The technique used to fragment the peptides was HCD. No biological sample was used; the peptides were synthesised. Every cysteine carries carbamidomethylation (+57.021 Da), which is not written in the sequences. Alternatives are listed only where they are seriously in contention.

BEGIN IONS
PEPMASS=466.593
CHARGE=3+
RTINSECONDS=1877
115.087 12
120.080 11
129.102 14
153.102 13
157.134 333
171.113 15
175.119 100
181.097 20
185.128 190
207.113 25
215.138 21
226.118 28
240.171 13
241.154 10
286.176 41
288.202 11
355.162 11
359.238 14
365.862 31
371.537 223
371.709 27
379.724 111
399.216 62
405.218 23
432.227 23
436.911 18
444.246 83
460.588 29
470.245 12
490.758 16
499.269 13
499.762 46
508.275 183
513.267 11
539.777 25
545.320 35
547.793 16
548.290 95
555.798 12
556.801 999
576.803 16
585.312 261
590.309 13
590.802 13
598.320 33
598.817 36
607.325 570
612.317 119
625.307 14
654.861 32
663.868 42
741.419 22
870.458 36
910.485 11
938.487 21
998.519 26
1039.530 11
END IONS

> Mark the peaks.
| m/z | ion |
|---|---|
| 157.134 | a2 |
| 175.119 | y1 |
| 185.128 | b2 |
| 215.138 | internal LT |
| 226.118 | internal PQ |
| 286.176 | b3 |
| 288.202 | y2 |
| 355.162 | internal PQE |
| 359.238 | y3 |
| 371.537 | y9 3+ |
| 379.724 | y6 2+ |
| 405.218 | y10 3+ |
| 444.246 | y7 2+ |
| 460.588 | precursor-H2O 3+ |
| 499.269 | y8-H2O 2+ |
| 499.762 | y8-NH3 2+ |
| 508.275 | y8 2+ |
| 545.320 | y4 |
| 547.793 | y9-H2O 2+ |
| 548.290 | y9-NH3 2+ |
| 556.801 | y9 2+ |
| 598.320 | y10-H2O 2+ |
| 598.817 | y10-NH3 2+ |
| 607.325 | y10 2+ |
| 654.861 | y11-H2O 2+ |
| 663.868 | y11 2+ |
| 741.419 | y6-NH3 |
| 870.458 | y7-NH3 |
| 998.519 | y8-NH3 |
| 1039.530 | b9 |

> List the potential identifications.
ALTPQEGRWALR [very strong, 99%]